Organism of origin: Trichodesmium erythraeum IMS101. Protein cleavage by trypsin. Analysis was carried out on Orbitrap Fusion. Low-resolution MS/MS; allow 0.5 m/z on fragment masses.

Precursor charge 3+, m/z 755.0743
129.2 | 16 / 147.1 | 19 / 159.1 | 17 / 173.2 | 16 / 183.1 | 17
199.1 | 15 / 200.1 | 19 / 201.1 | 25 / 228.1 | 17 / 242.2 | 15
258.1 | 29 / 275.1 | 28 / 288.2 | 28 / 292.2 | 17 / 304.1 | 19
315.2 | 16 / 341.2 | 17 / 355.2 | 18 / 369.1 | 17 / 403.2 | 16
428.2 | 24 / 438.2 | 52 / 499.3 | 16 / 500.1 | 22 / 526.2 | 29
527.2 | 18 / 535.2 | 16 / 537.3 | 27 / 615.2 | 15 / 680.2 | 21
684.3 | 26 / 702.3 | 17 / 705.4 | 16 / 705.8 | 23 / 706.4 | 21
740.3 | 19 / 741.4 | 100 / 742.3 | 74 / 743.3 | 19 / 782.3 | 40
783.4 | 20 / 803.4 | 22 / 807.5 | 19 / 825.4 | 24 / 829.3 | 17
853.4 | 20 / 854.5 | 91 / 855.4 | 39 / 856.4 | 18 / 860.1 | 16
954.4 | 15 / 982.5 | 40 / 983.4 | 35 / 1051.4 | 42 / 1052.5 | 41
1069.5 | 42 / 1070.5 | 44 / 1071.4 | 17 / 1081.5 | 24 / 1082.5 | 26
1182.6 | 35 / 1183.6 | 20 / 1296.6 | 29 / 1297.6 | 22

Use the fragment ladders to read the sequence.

The 3+ precursor at m/z 755.0743 corresponds to a neutral mass of 2262.201 Da.

y-ion series, C-terminus onward, starting at 19.018 (water plus a proton):
y1 147.1: +128.1 = K/Q
y2 275.1: +128.0 = K/Q
y3 438.2: +163.1 = Y
y4 537.3: +99.1 = V
y5 684.3: +147.0 = F
y6 741.4: +57.1 = G
y7 854.5: +113.1 = L/I
y9 1081.5: +227.0 = a gap consistent with A + R, or K/Q + V, or L/I + N
Intact peptide (MH+) less the final y ion: 1181.7 = unidentified residues

From the N-terminus, the b series, with one proton (1.007) as its origin:
b2 228.1: +227.1 = a gap consistent with A + R, or K/Q + V, or L/I + N
b4 499.3: +271.2 = a gap consistent with D + R
b? 782.3: +283.0 = a gap consistent with P + W
b? 853.4: +71.1 = A
b? 982.5: +129.1 = E
b? 1069.5: +87.0 = S
b? 1182.6: +113.1 = L/I
b? 1296.6: +114.0 = N

Given the precursor mass, the b ion at 1296.6 and the y ion at 854.5 break bonds that are 113.1 apart: L/I

From these steps alone: [gap 227.1][gap 271.2][gap 283.0]AESLNLLGFVY(K/Q)(K/Q). Read L as L or I.

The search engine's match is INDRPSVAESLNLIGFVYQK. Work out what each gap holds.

227.1 Da is IN, whose residues add up to 227.127.
271.2 Da is DR, whose residues add up to 271.128.
283.0 Da is PSV, whose residues add up to 283.153.
The peptide's calculated mass is 2262.201 Da.

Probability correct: 0.99
Annotated peaks: 147.1 is y1 | 200.1 is a2 | 228.1 is b2 | 258.1 is y2-NH3 | 275.1 is y2 | 315.2 is a3 | 438.2 is y3 | 499.3 is b4 | 526.2 is b10-H2O++ | 535.2 is b10++ | 537.3 is y4 | 684.3 is y5 | 705.4 is b13++ | 706.4 is y12++ | 741.4 is y6 | 782.3 is b7 | 783.4 is b7 isotope | 825.4 is a8 or y15-H2O++ | 853.4 is b8 | 854.5 is y7 | 855.4 is y7 isotope | 954.4 is a9 | 982.5 is b9 | 1069.5 is b10 | 1081.5 is y9 | 1182.6 is b11 | 1183.6 is b11 isotope | 1296.6 is b12 | 1297.6 is b12 isotope